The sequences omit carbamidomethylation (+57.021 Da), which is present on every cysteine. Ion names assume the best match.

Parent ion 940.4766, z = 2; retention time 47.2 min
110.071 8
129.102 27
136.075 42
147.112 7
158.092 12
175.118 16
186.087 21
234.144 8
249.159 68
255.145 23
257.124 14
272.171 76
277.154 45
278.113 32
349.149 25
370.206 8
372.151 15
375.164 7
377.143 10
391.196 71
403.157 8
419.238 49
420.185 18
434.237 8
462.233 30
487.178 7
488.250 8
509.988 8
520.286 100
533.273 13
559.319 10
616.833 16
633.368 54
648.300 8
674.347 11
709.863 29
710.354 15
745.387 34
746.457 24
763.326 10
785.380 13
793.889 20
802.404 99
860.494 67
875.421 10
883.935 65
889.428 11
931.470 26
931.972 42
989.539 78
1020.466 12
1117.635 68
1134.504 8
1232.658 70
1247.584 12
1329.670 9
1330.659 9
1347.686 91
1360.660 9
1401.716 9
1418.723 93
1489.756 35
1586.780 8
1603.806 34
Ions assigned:
136.075  Y immonium
158.092  y1-NH3
175.118  y1
186.087  int. NA
249.159  a2
255.145  y2-NH3
257.124  int. NAA
272.171  y2
277.154  b2
278.113  int. YN
349.149  int. YNA
372.151  int. NAAD
391.196  b3
419.238  y3
420.185  int. YNAA
434.237  a4
462.233  b4
520.286  y4
533.273  b5
559.319  y9^2+
616.833  y10^2+
633.368  y5
648.300  b6
674.347  y11^2+
709.863  y12^2+
745.387  y13^2+
746.457  y6
763.326  b7
793.889  y14-NH3^2+
802.404  y14^2+
860.494  y7
875.421  y15-NH3^2+
883.935  y15^2+
931.470  precursor-H2O^2+
931.972  precursor-NH3^2+
989.539  y8
1020.466  b9
1117.635  y9
1134.504  b10
1232.658  y10
1247.584  b11
1329.670  y11-H2O
1330.659  y11-NH3
1347.686  y11
1360.660  b12
1418.723  y12
1489.756  y13
1586.780  y14-NH3
1603.806  y14
First choice: IYNAADDKENLITFPR [99%]
Chemical formula: C84H130N22O27
Share of listed intensity explained: 92%
Protein match: Acetyl-coenzyme A thioesterase (ACOT12, Q8WYK0)
Location: 287-302
Observed mass: 1878.939 Da

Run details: Species of origin: Homo sapiens. Fragmentation used: HCD.